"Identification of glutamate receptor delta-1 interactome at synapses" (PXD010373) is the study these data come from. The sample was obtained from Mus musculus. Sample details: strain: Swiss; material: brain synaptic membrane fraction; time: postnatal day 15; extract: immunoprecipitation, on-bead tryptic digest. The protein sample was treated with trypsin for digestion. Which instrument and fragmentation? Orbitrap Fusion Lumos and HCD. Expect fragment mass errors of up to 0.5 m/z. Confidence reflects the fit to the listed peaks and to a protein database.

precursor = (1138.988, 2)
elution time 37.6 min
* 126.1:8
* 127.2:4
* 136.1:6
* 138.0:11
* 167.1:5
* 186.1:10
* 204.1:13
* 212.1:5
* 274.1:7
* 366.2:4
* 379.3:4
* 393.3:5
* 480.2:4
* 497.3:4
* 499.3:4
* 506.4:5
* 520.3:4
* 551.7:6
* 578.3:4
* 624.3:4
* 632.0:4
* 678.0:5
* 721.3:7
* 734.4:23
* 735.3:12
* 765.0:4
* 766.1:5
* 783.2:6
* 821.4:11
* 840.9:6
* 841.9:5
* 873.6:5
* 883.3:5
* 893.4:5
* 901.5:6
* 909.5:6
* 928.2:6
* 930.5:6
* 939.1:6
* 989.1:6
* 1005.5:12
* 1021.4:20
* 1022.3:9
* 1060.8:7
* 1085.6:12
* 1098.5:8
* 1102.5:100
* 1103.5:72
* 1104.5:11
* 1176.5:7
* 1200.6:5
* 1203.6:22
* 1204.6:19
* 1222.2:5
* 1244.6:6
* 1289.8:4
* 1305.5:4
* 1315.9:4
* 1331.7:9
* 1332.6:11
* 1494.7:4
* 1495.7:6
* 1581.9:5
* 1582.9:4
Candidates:
#1 GSDYSWSYQTPPSSPSSSNSR, 0.90
Modified residues: none; Calculated mass: 2275.9618 Da; Intensity explained: 51%; Cleavages seen: 7 of 20; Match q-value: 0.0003; Source protein: Protein MTSS 2 (Mtss2, Q6P9S0); Position in protein: 248-268; Order taken from the database: G1-S7, P12-S13, P15-R21
Ions assigned: imm Y 136.1, y_11++ 551.7, y_7 734.4, y_7 isotope 735.3, b_7 783.2, y_8 821.4, y_10 1005.5, y_11-NH3 1085.6, y_11 1102.5, y_11 isotope 1103.5, y_12 1203.6, y_12 isotope 1204.6, a_11 1244.6, y_13 1331.7, y_14 1494.7